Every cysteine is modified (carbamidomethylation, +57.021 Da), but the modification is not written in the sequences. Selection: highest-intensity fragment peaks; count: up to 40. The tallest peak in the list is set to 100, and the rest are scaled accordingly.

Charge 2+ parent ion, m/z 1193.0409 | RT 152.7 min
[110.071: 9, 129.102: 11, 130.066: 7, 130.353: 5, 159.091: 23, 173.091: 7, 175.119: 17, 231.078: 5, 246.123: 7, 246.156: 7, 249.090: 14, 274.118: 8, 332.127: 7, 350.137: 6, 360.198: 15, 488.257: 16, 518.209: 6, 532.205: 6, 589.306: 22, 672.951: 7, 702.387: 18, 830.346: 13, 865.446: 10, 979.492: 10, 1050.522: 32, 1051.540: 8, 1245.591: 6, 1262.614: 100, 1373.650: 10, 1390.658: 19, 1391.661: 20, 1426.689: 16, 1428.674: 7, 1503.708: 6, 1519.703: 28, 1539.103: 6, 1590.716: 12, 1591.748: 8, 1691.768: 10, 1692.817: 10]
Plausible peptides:
  ATSWTM(ox)TAEQPDANYLTQNAR [98%]
Elemental formula: C100H153N29O37S
Calculated mass: 2384.0703 Da
Precursor error: -1.3 ppm
Bonds covered: 14 of 20
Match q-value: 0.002
From protein: ABC transporter, substrate-binding protein, family 7 (L490_2798, A0ABR4RKG5)
Residues: 21-41
Organism: Bordetella bronchiseptica
Peptide ends: one end was not made by the enzyme
Fragment annotation: Imm-W = 159.091; b2 = 173.091; y1 = 175.119; internal TM(ox)-H2O = 231.078; internal SW-CO = 246.123; y2 = 246.156; internal TM(ox) = 249.090; internal SW = 274.118; internal TM(ox)T-H2O = 332.127; internal TM(ox)T = 350.137; y3 = 360.198; y4 = 488.257; y5 = 589.306; y6 = 702.387; y7 = 865.446; y8 = 979.492; y9 = 1050.522; y11-NH3 = 1245.591; y11 = 1262.614; y12-NH3 = 1373.650; y12 = 1390.658; y12 M+1 = 1391.661; y13 = 1519.703; y15 = 1691.768

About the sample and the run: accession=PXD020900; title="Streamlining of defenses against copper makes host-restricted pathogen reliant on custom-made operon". The sample material stems from Bordetella bronchiseptica. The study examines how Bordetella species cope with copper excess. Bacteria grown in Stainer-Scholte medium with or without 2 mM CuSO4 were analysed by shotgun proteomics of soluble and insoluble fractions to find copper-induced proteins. Conditions of this sample: material: cells; medium: Stainer-Scholte medium. The digest was prepared with trypsin. Measurements were performed with Q Exactive as the instrument.